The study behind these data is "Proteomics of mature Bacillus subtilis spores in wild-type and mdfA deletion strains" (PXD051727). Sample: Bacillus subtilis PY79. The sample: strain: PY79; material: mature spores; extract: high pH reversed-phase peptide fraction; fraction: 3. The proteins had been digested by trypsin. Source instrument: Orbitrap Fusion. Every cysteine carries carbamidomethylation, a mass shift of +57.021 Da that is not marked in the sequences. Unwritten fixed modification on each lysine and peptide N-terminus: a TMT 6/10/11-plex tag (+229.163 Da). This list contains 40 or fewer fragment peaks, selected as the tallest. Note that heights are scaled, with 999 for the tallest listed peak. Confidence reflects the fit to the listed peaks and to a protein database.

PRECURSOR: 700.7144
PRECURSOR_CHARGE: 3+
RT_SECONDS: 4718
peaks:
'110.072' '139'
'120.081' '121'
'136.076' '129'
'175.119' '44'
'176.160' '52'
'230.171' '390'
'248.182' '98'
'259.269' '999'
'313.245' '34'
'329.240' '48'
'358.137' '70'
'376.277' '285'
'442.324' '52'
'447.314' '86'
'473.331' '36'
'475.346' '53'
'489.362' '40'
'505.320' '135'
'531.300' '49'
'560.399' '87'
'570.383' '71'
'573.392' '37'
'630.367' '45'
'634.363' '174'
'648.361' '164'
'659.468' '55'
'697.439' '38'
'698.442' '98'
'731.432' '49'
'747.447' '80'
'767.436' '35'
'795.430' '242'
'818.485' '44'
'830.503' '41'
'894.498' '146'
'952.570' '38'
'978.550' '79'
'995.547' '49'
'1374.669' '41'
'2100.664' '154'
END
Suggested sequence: TM[+15.9949]LGFVTTDAAIEEK
Confidence: firm
Monoisotopic mass: 2099.1226 Da
Error: -0.6 ppm
Intensity explained: 42%
Backbone bonds with an ion: 9 of 14
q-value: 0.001
Source protein: Arginine biosynthesis bifunctional protein ArgJ (argJ, P36843)
Position in protein: 193-207
Protein's organism: Bacillus subtilis
Termini: one end was not made by the enzyme
Fragment matches: cleaved tag 230.171, y1 376.277, b5 795.430, y3 634.363, b4 648.361, b6 894.498, y2 505.320, Imm-F 120.081, y4 747.447, b5-CH4SO 731.432, b7 995.547, y5 818.485, b6-CH4SO 830.503, a5 767.436